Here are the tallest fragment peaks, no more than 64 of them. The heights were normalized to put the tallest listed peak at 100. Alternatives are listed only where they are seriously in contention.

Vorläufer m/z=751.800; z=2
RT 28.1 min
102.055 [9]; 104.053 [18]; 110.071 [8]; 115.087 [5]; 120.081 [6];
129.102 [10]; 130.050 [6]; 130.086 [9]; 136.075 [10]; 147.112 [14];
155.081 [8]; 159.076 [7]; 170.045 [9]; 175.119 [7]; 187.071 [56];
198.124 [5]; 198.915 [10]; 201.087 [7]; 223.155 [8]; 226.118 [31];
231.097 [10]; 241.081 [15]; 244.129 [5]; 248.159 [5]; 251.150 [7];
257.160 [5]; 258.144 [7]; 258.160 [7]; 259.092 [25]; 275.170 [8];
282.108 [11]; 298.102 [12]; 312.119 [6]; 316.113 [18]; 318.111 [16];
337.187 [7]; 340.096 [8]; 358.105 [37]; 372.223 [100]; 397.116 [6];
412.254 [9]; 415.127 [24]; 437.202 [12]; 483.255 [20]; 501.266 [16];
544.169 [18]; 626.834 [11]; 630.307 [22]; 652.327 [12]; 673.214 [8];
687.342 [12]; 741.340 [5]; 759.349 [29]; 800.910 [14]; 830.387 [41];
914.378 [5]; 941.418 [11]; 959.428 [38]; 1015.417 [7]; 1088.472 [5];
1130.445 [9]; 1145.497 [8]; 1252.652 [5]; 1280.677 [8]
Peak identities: 147.112 (y(1) +K) | 275.170 (y(2) +Q) | 372.223 (y(3) +P) | 501.266 (y(4) +E) | 630.307 (y(5) +E) | 759.349 (y(6) +E) | 830.387 (y(7) +A) | 959.428 (y(8) +E) | 1088.472 (y(9) +E) | 1145.497 (y(10) +G) | 358.105 (b(3) +(pyro)-QDM) | 415.127 (b(4) +G) | 544.169 (b(5) +E) | 673.214 (b(6) +E) | 129.102 (y(1)-H2O) | 130.086 (y(1)-NH3) | 257.160 (y(2)-H2O) | 258.144 (y(2)-NH3) | 483.255 (y(4)-H2O) | 741.340 (y(6)-H2O) | 941.418 (y(8)-H2O) | 340.096 (b(3)-H2O) | 397.116 (b(4)-H2O) | 159.076 (int GE-CO) | 187.071 (int GE) | 198.124 (int PQ-CO) | 201.087 (int EA) | 226.118 (int PQ) | 231.097 (int EE-CO) | 241.081 (int EE-H2O) | 259.092 (int EE) | 298.102 (int GEE-H2O) | 316.113 (int GEE) | 318.111 (int MGE) | 102.055 (Imm-E) | 104.053 (Imm-M)
Best hit: (pyro)-QDMGEEAEEEPQK - 0.99
Modifications: cyclisation to pyroglutamate on the N-terminus
Elemental formula: C60H91N15O28S
Calculated monoisotopic mass: 1501.5879 Da
Bond coverage: 10 of 12
Protein: Band 4.1-like protein 2 (EPB41L2, O43491)
Residues: 836-848
Species: Homo sapiens

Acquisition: Biological source: Homo sapiens. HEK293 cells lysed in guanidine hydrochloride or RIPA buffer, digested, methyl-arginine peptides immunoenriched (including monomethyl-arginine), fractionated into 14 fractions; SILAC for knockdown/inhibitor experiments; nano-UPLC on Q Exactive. Recorded for this sample: strain: HEK293; material: cells; extract: total proteome; method: SILAC labelling; fraction: 04. Digested with trypsin. Fragmentation = HCD.